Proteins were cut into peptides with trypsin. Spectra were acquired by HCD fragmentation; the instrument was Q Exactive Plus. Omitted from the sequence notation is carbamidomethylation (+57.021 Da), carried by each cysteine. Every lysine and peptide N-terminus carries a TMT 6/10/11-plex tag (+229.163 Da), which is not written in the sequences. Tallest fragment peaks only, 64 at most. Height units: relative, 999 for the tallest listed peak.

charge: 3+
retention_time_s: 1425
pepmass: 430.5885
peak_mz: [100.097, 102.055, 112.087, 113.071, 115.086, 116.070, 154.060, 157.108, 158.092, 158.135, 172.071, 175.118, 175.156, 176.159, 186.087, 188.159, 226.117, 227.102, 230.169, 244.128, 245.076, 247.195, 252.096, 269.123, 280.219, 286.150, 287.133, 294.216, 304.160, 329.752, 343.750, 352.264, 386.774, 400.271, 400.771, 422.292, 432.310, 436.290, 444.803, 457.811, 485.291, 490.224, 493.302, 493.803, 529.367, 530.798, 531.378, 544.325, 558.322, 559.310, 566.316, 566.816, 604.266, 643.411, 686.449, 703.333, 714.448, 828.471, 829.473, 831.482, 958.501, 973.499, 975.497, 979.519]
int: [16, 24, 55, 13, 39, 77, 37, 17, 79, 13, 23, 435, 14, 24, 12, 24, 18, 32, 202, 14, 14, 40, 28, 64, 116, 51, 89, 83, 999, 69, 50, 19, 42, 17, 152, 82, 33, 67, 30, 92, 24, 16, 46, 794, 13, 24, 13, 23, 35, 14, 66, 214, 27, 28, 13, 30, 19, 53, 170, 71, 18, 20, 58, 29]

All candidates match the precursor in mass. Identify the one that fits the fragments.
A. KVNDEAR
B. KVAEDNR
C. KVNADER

Result: C, KVNADER. Compare the matched b and y ions: 8 for A, 6 for B and 11 for C.

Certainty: confident
Annotated peaks: [(102.06, "imm. E"), (112.09, "imm. R-NH3"), (157.11, "y1-H2O"), (158.09, "y1-NH3"), (175.12, "y1"), (186.09, "internal-NA"), (230.17, "whole tag"), (245.08, "internal-DE"), (286.15, "y2-H2O"), (287.13, "y2-NH3"), (294.22, "b1 2+"), (304.16, "y2"), (343.75, "b2 2+"), (400.77, "b3 2+"), (436.29, "b4 2+"), (485.29, "b5-NH3 2+"), (490.22, "y4"), (493.80, "b5 2+"), (558.32, "b6 2+"), (604.27, "y5"), (703.33, "y6")]